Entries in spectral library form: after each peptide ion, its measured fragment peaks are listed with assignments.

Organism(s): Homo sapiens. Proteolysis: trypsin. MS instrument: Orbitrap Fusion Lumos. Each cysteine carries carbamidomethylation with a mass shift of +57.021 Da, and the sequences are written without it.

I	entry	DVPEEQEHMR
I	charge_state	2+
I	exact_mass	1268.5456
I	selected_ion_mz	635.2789
#m/z (Th), rel. int., annotation
117.19, 2, 
127.09, 2, 
129.10, 7, 
130.09, 2, 
154.03, 2, 
157.11, 5, y1-H2O+
175.12, 12, y1+
178.19, 7, 
187.11, 37, a2+
199.11, 10, internal PE-CO
211.12, 2, 
215.10, 5, b2+
227.10, 14, internal PE
228.15, 3, 
302.15, 3, 
306.16, 5, y2+
356.15, 6, internal PEE
432.26, 8, 
440.22, 20, 
443.22, 6, y3+
510.22, 5, 
519.23, 4, y8-H2O++
519.72, 7, y8-NH3++
528.23, 100, y8++
568.29, 3, 
572.26, 6, y4+
579.29, 4, 
614.66, 2, 
621.67, 3, 
626.82, 10, 
627.31, 27, 
639.32, 3, 
683.29, 3, y5-NH3+
700.32, 11, y5+
710.36, 3, 
786.42, 2, 
811.38, 3, 
824.39, 3, 
829.36, 26, y6+
831.43, 21, 
839.40, 14, 
952.47, 3, 
958.40, 23, y7+
969.33, 3, 
1029.49, 3, 
1043.51, 7, 
1055.45, 43, y8+
1068.53, 2, 
1096.54, 4, 
1114.55, 9, 
1211.58, 3, 
1231.30, 3, 
ID confidence: 99%

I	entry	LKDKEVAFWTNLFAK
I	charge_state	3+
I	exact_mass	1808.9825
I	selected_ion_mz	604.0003
#m/z (Th), rel. int., annotation
147.11, 23, y1+
159.09, 59, imm W
161.04, 12, 
175.12, 11, 
178.19, 20, 
183.11, 9, y3++
191.12, 11, 
197.13, 10, 
201.12, 10, y2-NH3+
215.14, 17, 
216.10, 17, 
217.13, 17, 
218.15, 20, y2+
219.11, 9, 
231.02, 10, 
248.16, 20, 
258.11, 9, 
276.04, 9, 
283.14, 23, 
286.14, 11, 
294.18, 11, 
300.06, 13, 
304.04, 15, 
306.16, 11, 
327.20, 16, 
329.18, 19, internal TNL
361.24, 18, 
365.22, 22, y3+
378.73, 16, 
430.08, 32, 
448.10, 22, 
452.27, 14, 
460.31, 19, 
494.26, 10, 
501.28, 10, 
519.13, 26, 
545.81, 12, 
573.40, 18, 
574.40, 20, 
575.32, 23, y5-NH3+
585.31, 18, 
585.62, 10, 
592.35, 40, y5+
637.40, 12, 
663.38, 11, 
671.38, 10, 
685.39, 11, 
686.49, 21, 
687.48, 30, 
693.39, 100, y6+
713.43, 13, b6+
757.52, 12, 
758.52, 13, 
784.46, 31, b7+
785.45, 16, 
815.54, 21, 
818.43, 12, 
879.47, 66, y7+
901.58, 14, 
902.57, 22, 
931.52, 34, b8+
993.50, 19, 
1026.54, 34, y8+
1097.56, 13, 
ID confidence: 99%

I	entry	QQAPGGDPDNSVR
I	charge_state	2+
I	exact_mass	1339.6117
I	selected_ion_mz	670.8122
#m/z (Th), rel. int., annotation
120.08, 6, 
128.08, 6, 
129.10, 48, 
139.71, 4, 
146.09, 7, 
147.11, 6, 
155.12, 5, 
175.12, 14, y1+
178.22, 19, 
188.11, 5, 
200.14, 10, 
200.75, 5, 
212.10, 7, internal PGG
221.13, 7, 
230.10, 10, 
239.11, 20, b2-H2O+
240.10, 39, b2-NH3+
257.12, 22, b2+
258.09, 16, 
277.88, 5, 
294.27, 6, 
310.15, 21, b3-H2O+
311.14, 16, b3-NH3+
327.13, 22, internal PDN
328.16, 13, b3+
392.37, 7, 
431.77, 6, 
475.26, 25, y4+
475.65, 7, 
507.24, 33, y10++
542.75, 8, 
546.26, 9, 
562.79, 7, 
607.36, 8, 
618.84, 7, 
653.28, 7, 
661.81, 22, parent-H2O++
662.31, 23, parent-H2O++ isotope
687.34, 100, y6+
827.40, 17, 
916.42, 23, y9+
917.40, 15, 
1013.46, 92, y10+
1026.53, 13, 
1069.49, 9, 
1084.49, 61, 
1091.47, 9, 
1140.52, 22, 
ID confidence: 99%

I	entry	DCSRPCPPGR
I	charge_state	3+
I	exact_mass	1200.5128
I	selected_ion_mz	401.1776
#m/z (Th), rel. int., annotation
114.13, 11, 
127.65, 13, 
129.10, 25, 
133.06, 52, 
163.08, 13, 
175.12, 23, y1+
178.21, 53, 
233.90, 17, 
329.19, 56, y3+
418.99, 45, 
426.25, 82, y4+
463.73, 100, y8++
683.34, 24, y6+
ID confidence: 99%